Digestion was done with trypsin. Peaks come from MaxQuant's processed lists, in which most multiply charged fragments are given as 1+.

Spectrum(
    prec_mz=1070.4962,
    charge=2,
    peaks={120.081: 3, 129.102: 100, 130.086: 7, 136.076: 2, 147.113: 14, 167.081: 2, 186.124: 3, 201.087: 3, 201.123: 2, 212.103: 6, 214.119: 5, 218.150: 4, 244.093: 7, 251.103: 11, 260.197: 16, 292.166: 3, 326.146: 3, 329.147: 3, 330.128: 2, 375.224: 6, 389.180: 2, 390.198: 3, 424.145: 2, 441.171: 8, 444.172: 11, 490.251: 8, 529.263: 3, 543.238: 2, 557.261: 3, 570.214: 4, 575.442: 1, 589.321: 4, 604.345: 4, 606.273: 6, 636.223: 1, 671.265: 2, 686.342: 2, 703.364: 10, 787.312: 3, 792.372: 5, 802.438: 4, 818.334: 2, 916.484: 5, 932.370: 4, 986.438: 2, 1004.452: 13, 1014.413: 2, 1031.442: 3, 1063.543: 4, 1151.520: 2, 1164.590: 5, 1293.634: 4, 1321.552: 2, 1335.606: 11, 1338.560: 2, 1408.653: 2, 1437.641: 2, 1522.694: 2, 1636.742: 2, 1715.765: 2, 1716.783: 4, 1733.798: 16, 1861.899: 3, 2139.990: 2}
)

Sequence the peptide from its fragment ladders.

Given a precursor m/z of 1070.4962 and a charge of 2+, the neutral mass equals 2138.978 Da.

Stepping through the y ions from the C-terminus, beginning from water plus a proton (19.018):
y1 147.113: +128.095 = K
y2 260.197: +113.084 = L/I
y3 375.224: +115.027 = D
y4 490.251: +115.027 = D
y5 589.321: +99.070 = V
y6 703.364: +114.043 = N
y7 802.438: +99.074 = V
y9 1063.543: +261.105 = possibly F + N
y10 1164.590: +101.047 = T
y11 1293.634: +129.044 = E
y12 1408.653: +115.019 = D
y13 1522.694: +114.041 = N
y14 1636.742: +114.048 = N
y15 1733.798: +97.056 = P
y16 1861.899: +128.101 = K
Whole peptide (MH+) minus the last y ion: 278.09 = possibly D + Y, or M + M(+15.99)

b fragments, read from the N-terminus, starting with one proton (1.007):
b(n) 1338.560: +1337.553 = an open gap
b(n) 1437.641: +99.081 = V

The steps fix <gap 278.09>KPNNDET<gap 261.105>VNVDDLK, where a mass stands for residues that they leave open. L = Leu or Ile.

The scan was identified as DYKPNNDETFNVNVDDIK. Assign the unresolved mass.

278.09: DY, 278.090 by calculation
261.105: FN, 261.111 by calculation
Calculated mass 2138.976 Da; observed 2138.978 Da.

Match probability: 0.99
Annotation: 120.081 [imm F], 129.102 [y1-H2O], 130.086 [y1-NH3], 136.076 [imm Y], 147.113 [y1], 186.124 [int(NV-CO)], 212.103 [int(PN)], 214.119 [int(NV)], 251.103 [a2], 260.197 [y2], 292.166 [int(YK)], 326.146 [int(PNN)], 329.147 [int(NVD)], 330.128 [int(VDD)], 375.224 [y3], 389.180 [b3-H2O], 441.171 [int(PNND)], 444.172 [int(NVDD)], 490.251 [y4], 570.214 [int(PNNDE)], 589.321 [y5], 671.265 [int(PNNDET)], 686.342 [y6-NH3], 703.364 [y6], 802.438 [y7], 1063.543 [y9], 1164.590 [y10], 1293.634 [y11], 1338.560 [b11], 1408.653 [y12], 1437.641 [b12], 1522.694 [y13], 1636.742 [y14], 1716.783 [y15-NH3], 1733.798 [y15], 1861.899 [y16], 2139.990 [precursor]